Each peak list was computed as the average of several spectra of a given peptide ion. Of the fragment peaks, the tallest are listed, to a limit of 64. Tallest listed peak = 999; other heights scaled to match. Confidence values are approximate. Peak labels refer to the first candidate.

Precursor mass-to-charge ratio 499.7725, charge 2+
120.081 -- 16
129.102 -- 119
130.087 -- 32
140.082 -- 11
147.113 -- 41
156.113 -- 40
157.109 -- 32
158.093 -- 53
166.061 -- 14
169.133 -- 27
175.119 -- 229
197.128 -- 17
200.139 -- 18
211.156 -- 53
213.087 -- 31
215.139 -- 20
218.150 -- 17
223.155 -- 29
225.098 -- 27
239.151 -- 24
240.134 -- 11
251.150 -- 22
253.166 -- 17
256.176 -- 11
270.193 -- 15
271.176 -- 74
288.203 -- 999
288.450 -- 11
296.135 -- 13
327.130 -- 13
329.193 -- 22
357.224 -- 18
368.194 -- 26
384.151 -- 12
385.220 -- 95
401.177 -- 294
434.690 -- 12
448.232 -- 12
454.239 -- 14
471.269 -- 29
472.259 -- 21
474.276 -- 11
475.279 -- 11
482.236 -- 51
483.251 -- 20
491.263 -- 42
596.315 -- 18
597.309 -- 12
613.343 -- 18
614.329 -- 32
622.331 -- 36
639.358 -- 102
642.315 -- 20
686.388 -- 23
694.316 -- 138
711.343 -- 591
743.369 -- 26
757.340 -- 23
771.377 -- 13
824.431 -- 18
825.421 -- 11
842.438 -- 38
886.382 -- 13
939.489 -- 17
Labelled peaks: 157.109 (y1-H2O), 158.093 (y1-NH3), 175.119 (y1), 213.087 (int PD), 239.151 (b2-NH3), 256.176 (b2), 270.193 (y2-H2O), 271.176 (y2-NH3), 288.203 (y2), 327.130 (int NPD), 357.224 (a3), 368.194 (b3-NH3), 385.220 (b3), 482.236 (b4-NH3), 491.263 (prec-NH3++), 596.315 (b5), 597.309 (b5 isotope), 614.329 (y5), 694.316 (b6-NH3), 711.343 (b6), 743.369 (y6), 824.431 (b7), 825.421 (b7 isotope), 842.438 (y7)
Sequences that fit:
#1 RVENPDLR	99%
Mods: none; Elemental formula: C41H71N15O14; Monoisotopic mass: 997.5305 Da; Cleavages seen: 6 of 7; Order taken from the database: N4-P5

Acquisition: The specimen is from Escherichia coli. Note that fragmentation was by HCD.